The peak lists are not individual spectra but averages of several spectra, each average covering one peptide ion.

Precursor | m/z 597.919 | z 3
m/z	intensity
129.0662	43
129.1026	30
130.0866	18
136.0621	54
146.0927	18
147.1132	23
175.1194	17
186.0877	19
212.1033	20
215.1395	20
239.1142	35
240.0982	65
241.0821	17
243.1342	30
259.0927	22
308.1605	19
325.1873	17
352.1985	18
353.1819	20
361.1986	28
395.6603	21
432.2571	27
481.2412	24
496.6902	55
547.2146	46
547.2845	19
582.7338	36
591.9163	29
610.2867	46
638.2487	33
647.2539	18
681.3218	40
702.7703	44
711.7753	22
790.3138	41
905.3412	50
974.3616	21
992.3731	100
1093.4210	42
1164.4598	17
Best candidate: QQIEEATSDY(ph)DREK
Certainty: high
Intensity explained: 81%
From protein: Chaperonin GroEL (groEL, P0A6F5)
Location: 351-364
Stretches of unproven order: Q1-I3, R12-E13
Explained peaks:
992.3731 y7
240.0982 b2-NH3
496.6902 y7++
905.3412 y6
547.2146 y8++
610.2867 b5-H2O
702.7703 y11-H2O++
1093.4210 y8
790.3138 y5
681.3218 b6-H2O
582.7338 y9++
239.1142 b2-H2O
638.2487 y10-H2O++
129.1026 y1-H2O
243.1342 int(IE)
591.9163 p-H2O+++
432.2571 y3
481.2412 b4-H2O
147.1132 y1
711.7753 y11++
259.0927 int(EE)
974.3616 y7-H2O
395.6603 y5++
353.1819 b3-NH3
215.1395 int(IE-CO)
547.2845 y4
647.2539 y10++
352.1985 b3-H2O
130.0866 y1-NH3
241.0821 int(EE-H2O)
1164.4598 y9

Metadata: In terms of species, the sample is from Escherichia coli. MS2 fragmentation method: HCD.